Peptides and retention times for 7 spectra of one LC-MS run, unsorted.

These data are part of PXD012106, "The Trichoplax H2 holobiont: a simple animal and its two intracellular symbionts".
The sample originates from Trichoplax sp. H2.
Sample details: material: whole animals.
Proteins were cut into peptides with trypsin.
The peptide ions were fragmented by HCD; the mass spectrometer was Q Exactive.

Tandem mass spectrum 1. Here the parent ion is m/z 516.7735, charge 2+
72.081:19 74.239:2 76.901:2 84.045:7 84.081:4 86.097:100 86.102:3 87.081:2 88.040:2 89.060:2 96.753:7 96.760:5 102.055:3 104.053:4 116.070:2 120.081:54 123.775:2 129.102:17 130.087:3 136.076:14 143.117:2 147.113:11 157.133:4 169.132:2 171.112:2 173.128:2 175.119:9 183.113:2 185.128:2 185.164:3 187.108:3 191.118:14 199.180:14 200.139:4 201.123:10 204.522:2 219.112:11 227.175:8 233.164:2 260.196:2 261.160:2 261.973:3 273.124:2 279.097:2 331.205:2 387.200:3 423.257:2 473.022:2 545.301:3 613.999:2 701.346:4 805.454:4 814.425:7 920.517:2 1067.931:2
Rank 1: FAIYDYLK (0.98)
Fragment ions: 147.113 y1 | 260.196 y2 | 423.257 y3 | 701.346 y5 | 814.425 y6 | 219.112 b2 | 129.102 y1-H2O | 130.087 y1-NH3 | 191.118 a2 | 157.133 internal AI-CO | 185.128 internal AI | 279.097 internal YD | 84.081 immonium K-NH3 | 86.097 immonium L/I | 88.040 immonium D | 120.081 immonium F | 136.076 immonium Y
Recorded at 240.7 min

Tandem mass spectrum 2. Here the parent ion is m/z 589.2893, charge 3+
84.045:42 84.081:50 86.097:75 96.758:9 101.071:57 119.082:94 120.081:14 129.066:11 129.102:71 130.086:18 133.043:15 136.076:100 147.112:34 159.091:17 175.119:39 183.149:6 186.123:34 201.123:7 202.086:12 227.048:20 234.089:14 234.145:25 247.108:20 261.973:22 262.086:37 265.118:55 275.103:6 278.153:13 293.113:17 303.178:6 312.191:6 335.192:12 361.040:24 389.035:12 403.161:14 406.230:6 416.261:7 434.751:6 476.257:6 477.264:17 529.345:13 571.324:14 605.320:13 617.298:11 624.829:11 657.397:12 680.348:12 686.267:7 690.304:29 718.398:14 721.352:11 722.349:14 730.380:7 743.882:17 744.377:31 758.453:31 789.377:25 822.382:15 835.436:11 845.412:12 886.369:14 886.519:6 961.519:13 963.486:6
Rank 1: TC[Carbamidomethyl]QQTWDKLQAATSK (0.99)
Fragment ions: 147.112 y1 | 234.145 y2 | 335.192 y3 | 406.230 y4 | 477.264 y5 | 605.320 y6 | 718.398 y7 | 961.519 y9 | 624.829 y11(2+) | 262.086 b2 | 129.102 y1-H2O | 130.086 y1-NH3 | 680.348 y12-NH3(2+) | 743.882 y13-H2O(2+) | 744.377 y13-NH3(2+) | 234.089 a2 | 403.161 internal TWD | 84.045 immonium Q-NH3 | 84.081 immonium K-NH3 | 86.097 immonium L/I | 101.071 immonium Q | 133.043 immonium C(cam) | 159.091 immonium W
Likely also present: EYQTQLIQR (2+), giving 175.119 y1 | 293.113 b2 | 303.178 y2 | 416.261 y3 | 529.345 y4 | 657.397 y5 | 758.453 y6
Recorded at 98.7 min

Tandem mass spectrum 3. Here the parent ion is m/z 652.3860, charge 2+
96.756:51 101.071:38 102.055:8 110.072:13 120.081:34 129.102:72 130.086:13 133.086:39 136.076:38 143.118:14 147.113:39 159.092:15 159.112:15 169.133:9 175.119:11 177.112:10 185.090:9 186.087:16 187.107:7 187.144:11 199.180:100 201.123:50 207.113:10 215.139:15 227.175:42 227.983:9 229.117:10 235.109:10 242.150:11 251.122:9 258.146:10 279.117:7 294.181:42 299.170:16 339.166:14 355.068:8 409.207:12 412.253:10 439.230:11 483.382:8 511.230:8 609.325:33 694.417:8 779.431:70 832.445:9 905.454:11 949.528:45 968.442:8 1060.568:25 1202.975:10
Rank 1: ILQGIGLSLDFK (0.99)
Fragment ions: 147.113 y1 | 294.181 y2 | 409.207 y3 | 609.325 y5 | 779.431 y7 | 949.528 y9 | 227.175 b2 | 412.253 b4 | 129.102 y1-H2O | 130.086 y1-NH3 | 1060.568 y10-NH3 | 199.180 a2 | 186.087 internal QG | 201.123 internal LS | 229.117 internal LD | 242.150 internal LQ | 258.146 internal GLS | 299.170 internal LQG | 101.071 immonium Q | 120.081 immonium F
Recorded at 366.8 min

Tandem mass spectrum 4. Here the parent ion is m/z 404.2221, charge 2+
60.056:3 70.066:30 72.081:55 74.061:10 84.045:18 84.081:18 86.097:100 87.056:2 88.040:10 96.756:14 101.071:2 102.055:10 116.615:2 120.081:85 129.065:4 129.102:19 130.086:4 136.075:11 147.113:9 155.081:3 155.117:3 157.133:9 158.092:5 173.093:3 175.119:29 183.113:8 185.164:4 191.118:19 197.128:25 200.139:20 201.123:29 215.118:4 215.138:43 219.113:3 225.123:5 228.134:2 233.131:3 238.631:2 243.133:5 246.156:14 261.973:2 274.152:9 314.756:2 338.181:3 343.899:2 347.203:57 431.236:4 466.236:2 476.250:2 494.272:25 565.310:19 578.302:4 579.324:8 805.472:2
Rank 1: ELAFTAR (0.95)
Fragment ions: 175.119 y1 | 246.156 y2 | 347.203 y3 | 494.272 y4 | 565.310 y5 | 243.133 b2 | 158.092 y1-NH3 | 238.631 y4-H2O(2+) | 274.152 y5-H2O(2+) | 225.123 b2-H2O | 102.055 a1 | 215.138 a2 | 155.081 internal TA-H2O | 173.093 internal TA | 191.118 internal AF-CO | 219.113 internal AF | 74.061 immonium T | 84.045 immonium E-H2O | 86.097 immonium L/I | 120.081 immonium F
Recorded at 95.4 min

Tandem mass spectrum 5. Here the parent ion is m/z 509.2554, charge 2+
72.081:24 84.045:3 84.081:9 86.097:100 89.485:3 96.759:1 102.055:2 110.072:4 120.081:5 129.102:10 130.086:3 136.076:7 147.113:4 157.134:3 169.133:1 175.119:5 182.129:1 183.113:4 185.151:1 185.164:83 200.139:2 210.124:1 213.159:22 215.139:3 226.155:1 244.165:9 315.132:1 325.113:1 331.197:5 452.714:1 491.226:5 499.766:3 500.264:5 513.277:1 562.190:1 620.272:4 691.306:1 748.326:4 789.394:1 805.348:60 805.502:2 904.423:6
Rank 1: IVGGAEC[Carbamidomethyl]SPK (0.99)
Fragment ions: 147.113 y1 | 244.165 y2 | 331.197 y3 | 491.226 y4 | 620.272 y5 | 691.306 y6 | 748.326 y7 | 805.348 y8 | 904.423 y9 | 452.714 y9(2+) | 213.159 b2 | 129.102 y1-H2O | 130.086 y1-NH3 | 226.155 y2-H2O | 185.164 a2 | 315.132 internal GGAE | 72.081 immonium V | 84.045 immonium E-H2O | 84.081 immonium K-NH3 | 86.097 immonium L/I | 102.055 immonium E
Recorded at 46.0 min

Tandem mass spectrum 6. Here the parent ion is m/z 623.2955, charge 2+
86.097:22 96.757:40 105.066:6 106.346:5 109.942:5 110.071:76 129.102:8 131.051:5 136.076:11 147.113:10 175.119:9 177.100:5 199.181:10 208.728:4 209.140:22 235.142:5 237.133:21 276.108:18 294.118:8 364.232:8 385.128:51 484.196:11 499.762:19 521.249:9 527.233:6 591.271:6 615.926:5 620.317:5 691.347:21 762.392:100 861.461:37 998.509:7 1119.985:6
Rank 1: SC[Carbamidomethyl]HVAAVSVC[Carbamidomethyl]R (0.99)
Fragment ions: 175.119 y1 | 521.249 y4 | 620.317 y5 | 762.392 y7 | 861.461 y8 | 998.509 y9 | 499.762 y9(2+) | 385.128 b3 | 484.196 b4 | 527.233 b10-H2O(2+) | 209.140 internal HV-CO | 237.133 internal HV | 110.071 immonium H
Recorded at 54.0 min

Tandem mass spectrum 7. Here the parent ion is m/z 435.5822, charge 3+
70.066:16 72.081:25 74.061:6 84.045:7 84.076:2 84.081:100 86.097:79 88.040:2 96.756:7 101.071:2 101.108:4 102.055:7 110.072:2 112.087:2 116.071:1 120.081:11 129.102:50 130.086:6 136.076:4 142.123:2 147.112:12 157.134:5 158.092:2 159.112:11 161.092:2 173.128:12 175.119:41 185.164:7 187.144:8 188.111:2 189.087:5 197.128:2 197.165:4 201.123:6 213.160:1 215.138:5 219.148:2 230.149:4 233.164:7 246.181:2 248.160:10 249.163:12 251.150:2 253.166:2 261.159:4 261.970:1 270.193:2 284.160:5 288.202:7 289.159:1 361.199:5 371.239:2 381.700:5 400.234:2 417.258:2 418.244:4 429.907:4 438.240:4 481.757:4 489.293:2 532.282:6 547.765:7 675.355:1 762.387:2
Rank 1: KLTSLSGEKWR (0.99)
Fragment ions: 175.119 y1 | 361.199 y2 | 489.293 y3 | 675.355 y5 | 762.387 y6 | 381.700 y6(2+) | 438.240 y7(2+) | 481.757 y8(2+) | 532.282 y9(2+) | 158.092 y1-NH3 | 101.108 a1 | 429.907 precursor-NH3(3+) | 74.061 immonium T | 84.045 immonium E-H2O | 84.081 immonium K-NH3 | 86.097 immonium L/I | 102.055 immonium E | 112.087 immonium R-NH3
Recorded at 64.6 min